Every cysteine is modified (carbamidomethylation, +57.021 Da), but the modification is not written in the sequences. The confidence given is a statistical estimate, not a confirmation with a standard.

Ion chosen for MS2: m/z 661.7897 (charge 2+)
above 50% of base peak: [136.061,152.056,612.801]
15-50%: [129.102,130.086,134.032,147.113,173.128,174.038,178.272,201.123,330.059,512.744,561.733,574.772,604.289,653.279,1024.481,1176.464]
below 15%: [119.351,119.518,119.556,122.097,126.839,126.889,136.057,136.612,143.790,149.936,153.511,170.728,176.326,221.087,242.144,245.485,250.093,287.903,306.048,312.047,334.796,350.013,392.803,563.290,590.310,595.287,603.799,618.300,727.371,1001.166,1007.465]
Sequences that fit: none found
Precursor neutral mass: 1321.565 Da

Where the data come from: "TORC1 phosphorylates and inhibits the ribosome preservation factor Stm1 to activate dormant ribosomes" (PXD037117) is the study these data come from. The study's record names Saccharomyces cerevisiae and Homo sapiens. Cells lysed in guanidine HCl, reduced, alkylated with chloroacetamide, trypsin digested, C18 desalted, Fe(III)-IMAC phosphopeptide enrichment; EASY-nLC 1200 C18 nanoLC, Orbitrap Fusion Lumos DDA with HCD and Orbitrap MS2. Recorded for this sample: extract: phosphopeptides (Fe(III)-IMAC enrichment). Data were collected on Orbitrap Fusion Lumos.